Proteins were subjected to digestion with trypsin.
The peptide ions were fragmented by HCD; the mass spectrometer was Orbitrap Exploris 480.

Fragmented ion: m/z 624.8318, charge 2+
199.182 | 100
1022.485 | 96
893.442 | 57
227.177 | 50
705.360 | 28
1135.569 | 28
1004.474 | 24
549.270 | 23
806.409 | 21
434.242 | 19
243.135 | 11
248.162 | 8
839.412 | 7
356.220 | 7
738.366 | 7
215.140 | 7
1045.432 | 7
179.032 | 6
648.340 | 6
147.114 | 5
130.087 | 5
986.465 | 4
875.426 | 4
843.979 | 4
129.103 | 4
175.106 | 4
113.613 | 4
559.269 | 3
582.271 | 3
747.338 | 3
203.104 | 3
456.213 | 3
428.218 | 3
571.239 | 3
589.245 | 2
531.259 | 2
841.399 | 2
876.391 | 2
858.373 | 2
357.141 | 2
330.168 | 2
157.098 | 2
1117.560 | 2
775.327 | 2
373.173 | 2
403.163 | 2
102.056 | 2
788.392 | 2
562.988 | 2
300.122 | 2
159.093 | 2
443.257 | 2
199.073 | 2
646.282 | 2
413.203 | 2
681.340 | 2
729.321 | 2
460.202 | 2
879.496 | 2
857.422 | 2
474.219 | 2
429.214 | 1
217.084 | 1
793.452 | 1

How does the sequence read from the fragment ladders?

For precursor m/z 624.8318 and charge 2+: neutral mass 1247.649 Da.

y ions: C-terminus first, starting mass water plus a proton (19.018):
y1 147.114: +128.096 = K
y2 248.162: +101.048 = T
y3 434.242: +186.080 = W
y4 549.270: +115.028 = D
y5 648.340: +99.070 = V
y6 705.360: +57.020 = G
y7 806.409: +101.049 = T
y8 893.442: +87.033 = S
y9 1022.485: +129.043 = E
y10 1135.569: +113.084 = L/I
Step from the last y ion to MH+: 113.09 = L/I

Beginning at a proton (1.007), read the b ions from the N-terminus:
b2 227.177: +226.170 = maybe L/I + L/I
b3 356.220: +129.043 = E
b4 443.257: +87.037 = S

The spectrum is assigned to ILESTGVDWTK, calculated mass 1247.640 Da. The steps do not tell L from I, so the letters chosen there are not shown by the ladders.

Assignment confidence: very high
Ions assigned: 102.056: imm(E), 129.103: y_1-H2O, 130.087: y_1-NH3, 147.114: y_1, 157.098: internal-GV, 159.093: imm(W), 199.073: internal-ES-H2O, 199.182: a_2, 215.140: internal-LE-CO, 217.084: internal-ES, 227.177: b_2, 243.135: internal-LE, 248.162: y_2, 330.168: internal-LES, 356.220: b_3, 373.173: internal-TGVD, 403.163: internal-DWT, 434.242: y_3, 443.257: b_4, 531.259: y_4-H2O, 549.270: y_4, 648.340: y_5, 705.360: y_6, 788.392: y_7-H2O, 806.409: y_7, 875.426: y_8-H2O, 893.442: y_8, 1004.474: y_9-H2O, 1022.485: y_9, 1117.560: y_10-H2O, 1135.569: y_10